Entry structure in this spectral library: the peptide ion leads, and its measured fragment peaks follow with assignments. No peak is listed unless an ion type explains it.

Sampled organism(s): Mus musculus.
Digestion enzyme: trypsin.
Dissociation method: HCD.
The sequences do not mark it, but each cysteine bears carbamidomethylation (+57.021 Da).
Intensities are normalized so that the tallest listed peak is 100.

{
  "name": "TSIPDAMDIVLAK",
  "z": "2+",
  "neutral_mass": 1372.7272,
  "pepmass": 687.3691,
  "mz": [1072.569, 536.788, 189.087, 530.190, 284.160, 975.516, 213.087, 284.124, 860.489, 171.076, 643.273, 185.092, 430.301, 331.233, 218.150, 658.411, 161.092, 543.387, 147.113, 415.164, 789.454, 129.102],
  "rel_int": [100, 69, 62, 53, 46, 44, 38, 38, 37, 29, 27, 27, 25, 24, 22, 20, 19, 18, 17, 14, 13, 13],
  "assignment": ["y(10)", "y(10)^2", "b(2)", "int PDAMD", "b(3)-H2O", "y(9)", "int PD", "int PDA", "y(8)", "b(2)-H2O", "int PDAMDI", "int PD-CO", "y(4)", "y(3)", "y(2)", "y(6)", "a(2)", "y(5)", "y(1)", "int PDAM", "y(7)", "y(1)-H2O"]
}
Certainty: confident, 99%